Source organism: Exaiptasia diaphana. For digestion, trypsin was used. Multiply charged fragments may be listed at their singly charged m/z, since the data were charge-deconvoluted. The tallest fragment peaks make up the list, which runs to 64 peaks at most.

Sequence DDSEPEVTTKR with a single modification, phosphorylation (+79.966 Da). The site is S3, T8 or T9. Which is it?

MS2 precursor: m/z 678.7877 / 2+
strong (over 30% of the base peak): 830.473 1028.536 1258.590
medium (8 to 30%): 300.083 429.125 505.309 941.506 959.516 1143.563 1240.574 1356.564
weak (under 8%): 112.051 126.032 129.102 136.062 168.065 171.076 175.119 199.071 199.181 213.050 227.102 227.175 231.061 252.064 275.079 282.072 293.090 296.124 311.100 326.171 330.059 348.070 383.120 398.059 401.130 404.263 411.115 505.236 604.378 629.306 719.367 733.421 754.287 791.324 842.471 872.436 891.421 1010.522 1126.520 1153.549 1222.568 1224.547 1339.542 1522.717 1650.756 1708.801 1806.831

The fragment evidence, y4 at 505.309, y7 at 830.473 and y8 at 959.516, agrees with S3 but not with T8. ion(s): y4 at 505.309, y7 at 830.473 and y8 at 959.516 | fits: S3 | does not fit: T9. The residue carrying it is S3: DDS[Phospho]EPEVTTKR.

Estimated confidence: high
Fragment annotation:
175.119 → y1
404.263 → y3
505.309 → y4
604.378 → y5
733.421 → y6
830.473 → y7
959.516 → y8
1126.520 → y9
231.061 → b2
398.059 → b3
941.506 → y8-H2O
1028.536 → y9-H3PO4
1143.563 → y10-H3PO4
213.050 → b2-H2O
300.083 → b3-H3PO4
429.125 → b4-H3PO4
754.287 → b7-H3PO4
1356.564 → p
227.102 → internal-EP
326.171 → internal-PEV